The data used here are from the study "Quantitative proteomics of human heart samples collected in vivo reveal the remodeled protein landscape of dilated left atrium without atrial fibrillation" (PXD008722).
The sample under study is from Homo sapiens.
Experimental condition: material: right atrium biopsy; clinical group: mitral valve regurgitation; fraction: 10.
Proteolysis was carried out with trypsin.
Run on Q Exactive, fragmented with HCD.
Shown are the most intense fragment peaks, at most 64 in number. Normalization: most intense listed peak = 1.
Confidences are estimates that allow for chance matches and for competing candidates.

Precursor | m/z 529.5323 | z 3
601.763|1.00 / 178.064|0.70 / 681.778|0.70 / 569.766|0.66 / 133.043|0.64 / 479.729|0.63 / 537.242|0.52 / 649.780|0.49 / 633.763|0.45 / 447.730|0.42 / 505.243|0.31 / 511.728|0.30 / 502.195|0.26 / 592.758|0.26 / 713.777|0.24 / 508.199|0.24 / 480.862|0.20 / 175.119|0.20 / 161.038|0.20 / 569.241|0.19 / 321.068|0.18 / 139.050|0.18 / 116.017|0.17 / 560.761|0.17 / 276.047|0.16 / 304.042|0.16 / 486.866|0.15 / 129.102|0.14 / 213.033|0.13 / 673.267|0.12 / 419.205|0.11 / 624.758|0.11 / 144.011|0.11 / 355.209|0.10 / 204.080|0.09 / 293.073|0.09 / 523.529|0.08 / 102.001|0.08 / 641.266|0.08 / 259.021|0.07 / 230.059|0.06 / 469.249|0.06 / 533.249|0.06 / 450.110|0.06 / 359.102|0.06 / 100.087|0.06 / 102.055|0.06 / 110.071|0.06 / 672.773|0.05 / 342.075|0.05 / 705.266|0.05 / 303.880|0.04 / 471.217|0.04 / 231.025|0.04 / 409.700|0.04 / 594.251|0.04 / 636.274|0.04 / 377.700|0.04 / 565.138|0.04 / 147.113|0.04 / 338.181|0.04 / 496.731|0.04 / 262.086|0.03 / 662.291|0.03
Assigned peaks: 175.119 y1 +R; 419.205 y3 +PM[Oxidation]; 533.249 y4 +N; 662.291 y5 +E; 409.700 y6^2 +R; 511.728 y8^2 +GM[Oxidation]; 569.241 y9^2 +D; 633.763 y10^2 +E; 713.777 y11^2 +C[Carbamidomethyl]; 321.068 b2 +C[Carbamidomethyl]C[Carbamidomethyl]; 450.110 b3 +E; 565.138 b4 +D; 355.209 y3-64; 469.249 y4-64; 377.700 y6-64^2; 479.729 y8-64^2; 537.242 y9-64^2; 601.763 y10-64^2; 624.758 y10-18^2; 681.778 y11-64^2; 705.266 y11-17^2; 133.043 a1; 293.073 a2; 508.199 precursor-64^3; 523.529 precursor-18^3; 102.055 immonium E
Assignment: C[Carbamidomethyl]C[Carbamidomethyl]EDGM[Oxidation]RENPM[Oxidation]R
Confidence: firm, 99%
Modifications: carbamidomethylation on C1, carbamidomethylation on C2, oxidation on M6 and oxidation on M11
Molecular formula: C57H95N21O24S4
Theoretical neutral mass: 1585.5742 Da
Mass error: +0.6 ppm
Matched intensity: 51%
Cleavages seen: 9 of 11
Protein: Complement C3 (C3, P01024)
Species: Homo sapiens
Measured neutral mass: 1585.575 Da
Order taken from the database: G5-M6, P10-M11